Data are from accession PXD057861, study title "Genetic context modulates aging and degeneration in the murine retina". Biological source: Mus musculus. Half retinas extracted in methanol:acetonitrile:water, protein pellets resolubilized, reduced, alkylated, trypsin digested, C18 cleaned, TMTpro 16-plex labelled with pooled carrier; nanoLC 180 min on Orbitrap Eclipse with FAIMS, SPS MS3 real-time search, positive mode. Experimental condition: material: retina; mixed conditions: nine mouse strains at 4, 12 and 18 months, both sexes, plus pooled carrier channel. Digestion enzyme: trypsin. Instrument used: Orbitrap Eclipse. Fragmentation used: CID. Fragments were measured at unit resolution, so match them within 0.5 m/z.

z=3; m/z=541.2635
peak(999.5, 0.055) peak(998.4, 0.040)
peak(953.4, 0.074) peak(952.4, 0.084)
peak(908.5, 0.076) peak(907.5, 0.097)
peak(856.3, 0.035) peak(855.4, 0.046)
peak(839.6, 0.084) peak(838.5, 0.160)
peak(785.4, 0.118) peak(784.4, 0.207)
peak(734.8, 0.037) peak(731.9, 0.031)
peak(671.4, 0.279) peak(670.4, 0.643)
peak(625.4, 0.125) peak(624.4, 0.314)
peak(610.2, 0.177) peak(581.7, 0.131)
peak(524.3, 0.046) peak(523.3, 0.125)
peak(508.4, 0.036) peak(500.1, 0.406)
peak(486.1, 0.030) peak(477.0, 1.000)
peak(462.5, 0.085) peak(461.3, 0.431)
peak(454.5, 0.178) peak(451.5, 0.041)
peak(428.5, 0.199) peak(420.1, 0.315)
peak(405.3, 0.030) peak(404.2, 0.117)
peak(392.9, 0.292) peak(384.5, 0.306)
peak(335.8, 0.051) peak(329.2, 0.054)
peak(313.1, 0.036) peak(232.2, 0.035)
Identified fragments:
m/z 232.2: y(2)
m/z 329.2: y(3)-18
m/z 392.9: y(7)^2
m/z 404.2: y(4)
m/z 405.3: y(4)+i
m/z 428.5: y(8)^2
m/z 461.3: y(5)
m/z 462.5: y(5)+i
m/z 477.0: y(9)^2
m/z 500.1: b(6)^2
m/z 523.3: b(2)
m/z 524.3: b(2)+i
m/z 581.7: b(7)^2
m/z 610.2: b(8)^2
m/z 670.4: b(3)
m/z 671.4: b(3)+i
m/z 784.4: y(7)
m/z 785.4: y(7)+i
m/z 838.5: b(5)
m/z 839.6: b(5)+i
m/z 855.4: y(8)
m/z 952.4: y(9)
Candidates:
1. [TMTpro]-AFFPAC[Carbamidomethyl]YGGDGR, 99%
Modifications: a TMTpro tag on the N-terminus and carbamidomethylation on C6
Precursor mass error: +0.4 ppm
Bond coverage: 8 of 11
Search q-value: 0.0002
Protein's organism: Mus musculus
Observed mass: 1620.769 Da